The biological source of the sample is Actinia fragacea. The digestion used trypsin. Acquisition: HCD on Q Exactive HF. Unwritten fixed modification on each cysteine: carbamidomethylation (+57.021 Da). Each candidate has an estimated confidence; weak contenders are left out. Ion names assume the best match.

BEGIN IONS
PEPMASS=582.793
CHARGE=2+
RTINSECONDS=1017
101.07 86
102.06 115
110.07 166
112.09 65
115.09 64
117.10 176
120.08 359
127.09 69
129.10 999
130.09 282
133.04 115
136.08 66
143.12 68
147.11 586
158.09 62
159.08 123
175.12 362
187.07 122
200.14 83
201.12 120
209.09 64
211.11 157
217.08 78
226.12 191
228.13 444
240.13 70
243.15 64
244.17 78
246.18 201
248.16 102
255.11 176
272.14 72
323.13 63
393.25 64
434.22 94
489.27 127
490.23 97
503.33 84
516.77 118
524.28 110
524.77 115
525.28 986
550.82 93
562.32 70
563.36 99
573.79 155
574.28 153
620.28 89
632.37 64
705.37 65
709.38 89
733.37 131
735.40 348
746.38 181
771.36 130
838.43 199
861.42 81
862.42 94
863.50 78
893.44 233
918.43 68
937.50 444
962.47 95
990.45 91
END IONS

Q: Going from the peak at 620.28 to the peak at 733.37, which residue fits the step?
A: The match is leucine or isoleucine (L/I): gap 113.09, residue mass 113.08.

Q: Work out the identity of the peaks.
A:
y1 +R: 175.12
y6: 746.38
y7 +F: 893.44
y8++ +R: 525.28
b2 +DR: 272.14
b5 +FSN: 620.28
b6 +I: 733.37
b7 +Q: 861.42
y1-NH3: 158.09
y8-NH3++: 516.77
b2-NH3: 255.11
a6: 705.37
precursor-H2O++: 573.79
precursor-NH3++: 574.28
immonium Q: 101.07
immonium E: 102.06
immonium R-NH3: 112.09
immonium F: 120.08

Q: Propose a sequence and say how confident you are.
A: DRFSNIQER
Probability correct: 99%
Competing matches: none found

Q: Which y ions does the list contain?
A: y1, y6, y7 and y8.

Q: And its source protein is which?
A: glycogenin glucosyltransferase (LOC116291870, A0A6P8HJB6, Actinia tenebrosa), residues 418 to 426.

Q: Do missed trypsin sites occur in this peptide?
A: Count: 1. Location: after R2.

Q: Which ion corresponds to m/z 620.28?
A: mz=620.28; ion=b5; description=the first 5 residues (DRFSN), charge 1+